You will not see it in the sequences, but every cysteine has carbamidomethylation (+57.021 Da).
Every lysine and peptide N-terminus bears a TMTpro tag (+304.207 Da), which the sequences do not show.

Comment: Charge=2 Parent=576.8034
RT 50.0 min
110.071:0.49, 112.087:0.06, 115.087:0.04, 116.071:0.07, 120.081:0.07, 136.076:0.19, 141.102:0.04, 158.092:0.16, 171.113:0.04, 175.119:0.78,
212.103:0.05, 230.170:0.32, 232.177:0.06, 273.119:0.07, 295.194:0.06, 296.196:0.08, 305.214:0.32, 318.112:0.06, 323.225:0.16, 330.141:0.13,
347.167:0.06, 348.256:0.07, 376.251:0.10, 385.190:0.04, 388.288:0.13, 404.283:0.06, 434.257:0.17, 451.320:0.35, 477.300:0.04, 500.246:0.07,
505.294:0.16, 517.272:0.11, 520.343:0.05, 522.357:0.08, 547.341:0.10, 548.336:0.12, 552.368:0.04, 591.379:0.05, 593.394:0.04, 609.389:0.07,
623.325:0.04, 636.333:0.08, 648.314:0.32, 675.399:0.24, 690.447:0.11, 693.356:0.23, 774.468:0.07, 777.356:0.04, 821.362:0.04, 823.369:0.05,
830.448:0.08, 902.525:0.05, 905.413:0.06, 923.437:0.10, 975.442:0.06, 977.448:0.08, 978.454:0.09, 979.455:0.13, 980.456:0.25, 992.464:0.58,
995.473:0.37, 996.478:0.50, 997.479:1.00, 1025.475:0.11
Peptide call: AEMGLGDR (0.99)
Molecular formula: C41[13C]7H82N12[15N]2O16S
Calculated mass: 1151.5929 Da
Precursor error: -0.6 ppm
Share of listed intensity explained: 29%
Bond coverage: 6 of 7
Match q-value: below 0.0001
Protein match: Sodium-dependent phosphate transporter 1 (Slc20a1, Q61609)
Position in protein: 489-496
Species: Mus musculus
Neutral mass: 1151.592 Da
Stretches of unproven order: G6-D7
Labelled peaks: 112.087 is imm R-NH3; 158.092 is y(1)-NH3; 175.119 is y(1); 273.119 is y(2)-NH3; 305.214 is cleaved tag; 318.112 is internal EMG; 330.141 is y(3)-NH3; 347.167 is y(3); 348.256 is a(1); 376.251 is b(1); 477.300 is a(2); 500.246 is y(5)-NH3; 505.294 is b(2); 517.272 is y(5); 636.333 is b(3); 648.314 is y(6); 693.356 is b(4); 777.356 is y(7)

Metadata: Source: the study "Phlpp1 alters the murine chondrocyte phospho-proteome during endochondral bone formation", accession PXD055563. The sample under study is from Mus musculus. Sample details: material: chondrocytes; extract: total protein (unenriched); fraction: 06. Digestion: trypsin. Run on Orbitrap Fusion Lumos.